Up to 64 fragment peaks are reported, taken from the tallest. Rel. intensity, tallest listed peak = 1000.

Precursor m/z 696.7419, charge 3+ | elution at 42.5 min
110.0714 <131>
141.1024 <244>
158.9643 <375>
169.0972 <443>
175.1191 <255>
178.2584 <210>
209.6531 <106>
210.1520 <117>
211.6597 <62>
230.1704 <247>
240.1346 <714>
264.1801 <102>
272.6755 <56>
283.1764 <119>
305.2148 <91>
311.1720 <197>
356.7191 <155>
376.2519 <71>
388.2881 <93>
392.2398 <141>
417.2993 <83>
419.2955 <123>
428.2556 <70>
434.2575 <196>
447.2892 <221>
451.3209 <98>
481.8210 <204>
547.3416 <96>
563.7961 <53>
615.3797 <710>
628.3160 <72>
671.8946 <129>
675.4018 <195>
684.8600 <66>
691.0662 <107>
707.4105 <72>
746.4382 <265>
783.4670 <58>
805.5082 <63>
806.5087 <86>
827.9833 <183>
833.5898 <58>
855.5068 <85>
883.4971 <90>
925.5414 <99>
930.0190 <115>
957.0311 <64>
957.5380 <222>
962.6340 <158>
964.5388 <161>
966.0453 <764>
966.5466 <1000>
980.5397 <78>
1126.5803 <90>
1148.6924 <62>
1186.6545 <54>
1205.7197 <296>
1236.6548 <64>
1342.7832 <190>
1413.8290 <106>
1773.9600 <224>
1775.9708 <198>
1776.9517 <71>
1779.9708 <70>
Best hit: (+304.21)-ELQAHGADELLK(+304.21)R (0.99)
Molecular formula: C79[13C]14H156N22[15N]4O27
Calculated monoisotopic mass: 2087.1984 Da
Precursor error: +2.6 ppm
Share of listed intensity explained: 28%
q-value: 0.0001
Species: Mus musculus
Neutral mass: 2087.204 Da
Residues the ladder does not order: A7-D8, L11-K12
Marked peaks: 175.1191 (y1); 833.5898 (y4); 417.2993 (y4^2); 962.6340 (y5); 481.8210 (y5^2); 1148.6924 (y7); 1205.7197 (y8); 1342.7832 (y9); 671.8946 (y9^2); 707.4105 (y10^2); 827.9833 (y12^2); 434.2575 (b1); 547.3416 (b2); 675.4018 (b3); 746.4382 (b4); 883.4971 (b5); 1126.5803 (b8); 563.7961 (b8^2); 628.3160 (b9^2); 684.8600 (b10^2); 855.5068 (a5); 691.0662 (precursor-NH3^3); 110.0714 (imm H); 305.2148 (tag ion)

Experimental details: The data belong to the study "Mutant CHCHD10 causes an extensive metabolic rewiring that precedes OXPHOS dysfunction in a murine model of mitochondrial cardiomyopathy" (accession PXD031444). Taxon: Mus musculus. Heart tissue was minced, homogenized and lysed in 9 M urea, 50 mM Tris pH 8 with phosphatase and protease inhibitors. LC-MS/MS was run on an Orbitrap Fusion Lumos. Conditions of this sample: material: heart. Enzyme: trypsin. For these measurements the instrument was Orbitrap Fusion Lumos and fragmentation was done by HCD.